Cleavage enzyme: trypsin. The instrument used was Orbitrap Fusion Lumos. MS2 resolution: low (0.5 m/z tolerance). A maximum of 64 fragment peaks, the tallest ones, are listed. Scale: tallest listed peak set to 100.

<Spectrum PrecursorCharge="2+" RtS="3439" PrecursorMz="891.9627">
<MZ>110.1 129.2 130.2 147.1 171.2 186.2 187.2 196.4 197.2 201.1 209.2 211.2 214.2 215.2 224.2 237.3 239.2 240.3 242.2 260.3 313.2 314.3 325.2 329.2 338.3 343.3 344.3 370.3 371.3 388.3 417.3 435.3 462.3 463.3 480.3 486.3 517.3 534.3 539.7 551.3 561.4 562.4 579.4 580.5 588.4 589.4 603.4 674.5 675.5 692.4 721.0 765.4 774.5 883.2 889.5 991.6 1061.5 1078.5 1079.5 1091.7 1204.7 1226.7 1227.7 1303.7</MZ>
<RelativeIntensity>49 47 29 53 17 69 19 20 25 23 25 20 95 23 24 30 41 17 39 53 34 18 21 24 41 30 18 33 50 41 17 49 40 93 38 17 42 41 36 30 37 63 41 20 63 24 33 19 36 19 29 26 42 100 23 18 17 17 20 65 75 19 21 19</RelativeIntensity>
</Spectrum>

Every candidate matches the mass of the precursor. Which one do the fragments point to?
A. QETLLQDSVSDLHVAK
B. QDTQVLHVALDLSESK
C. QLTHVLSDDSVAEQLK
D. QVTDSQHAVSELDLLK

Option C: QLTHVLSDDSVAEQLK. Matching b and y ions: 1 for A, 1 for B, 16 for C and 4 for D.

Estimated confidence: very high, 99%
Peak labels: 110.1: immonium H, 129.2: y1-H2O, 147.1: y1, 214.2: a2, 224.2: b2-H2O, 242.2: b2 or y2-H2O, 260.3: y2, 325.2: b3-H2O, 343.3: b3, 370.3: y3-H2O, 388.3: y3, 462.3: b4-H2O, 463.3: b4-NH3, 480.3: b4, 517.3: y4, 551.3: a5, 561.4: b5-H2O, 562.4: b5-NH3, 579.4: b5, 580.5: b5 13C, 588.4: y5, 589.4: y5 13C, 674.5: b6-H2O, 675.5: b6-NH3, 692.4: b6, 721.0: y13^2, 774.5: y7, 883.2: p-H2O^2, 889.5: y8, 991.6: b9-H2O, 1078.5: b10-H2O, 1079.5: b10-NH3, 1091.7: y10, 1204.7: y11, 1303.7: y12